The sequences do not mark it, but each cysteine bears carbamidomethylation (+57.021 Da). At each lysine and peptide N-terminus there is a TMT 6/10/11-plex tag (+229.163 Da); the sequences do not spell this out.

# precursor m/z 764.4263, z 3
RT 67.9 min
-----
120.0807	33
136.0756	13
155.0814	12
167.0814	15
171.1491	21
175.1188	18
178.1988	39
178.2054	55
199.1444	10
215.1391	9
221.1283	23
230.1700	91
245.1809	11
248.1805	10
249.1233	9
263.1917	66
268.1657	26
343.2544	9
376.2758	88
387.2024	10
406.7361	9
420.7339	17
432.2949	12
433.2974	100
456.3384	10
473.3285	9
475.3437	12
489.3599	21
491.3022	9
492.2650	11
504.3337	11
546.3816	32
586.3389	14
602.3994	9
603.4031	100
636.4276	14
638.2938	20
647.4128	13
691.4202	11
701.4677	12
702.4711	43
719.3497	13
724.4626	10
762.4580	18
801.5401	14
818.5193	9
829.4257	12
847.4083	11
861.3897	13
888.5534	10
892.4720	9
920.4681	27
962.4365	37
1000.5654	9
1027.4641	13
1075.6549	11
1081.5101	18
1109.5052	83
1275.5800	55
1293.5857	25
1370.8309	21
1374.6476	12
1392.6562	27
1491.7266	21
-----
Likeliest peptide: FDLSNNHPLGM[Oxidation]AIFLK
Conf.: 90%
Molecular formula: C100[13C]8H169N23[15N]2O27S; Calculated mass: 2290.2550 Da; Precursor mass error: +0.9 ppm; Intensity explained: 20%; Bond coverage: 5 of 15; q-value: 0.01; Protein's organism: Mus musculus; Neutral mass: 2290.257 Da
Explained peaks: Imm-F = 120.0807, cleaved tag = 230.1700, y2²⁺ = 245.1809, y1 = 376.2758, y2 = 489.3599, b2 = 492.2650, y3 = 636.4276, a6 = 892.4720, b6 = 920.4681

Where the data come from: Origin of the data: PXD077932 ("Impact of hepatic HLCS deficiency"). organism=Mus musculus. The sample: run type: fraction series; material: liver; genotype: Hlcs floxed; time: 24 h fasted; tmt mix: eGFP-injected control and iCre-injected Hlcs liver knockout; fraction: 24. Cleaved with trypsin. Spectra were acquired by HCD fragmentation; the instrument was Orbitrap Fusion Lumos.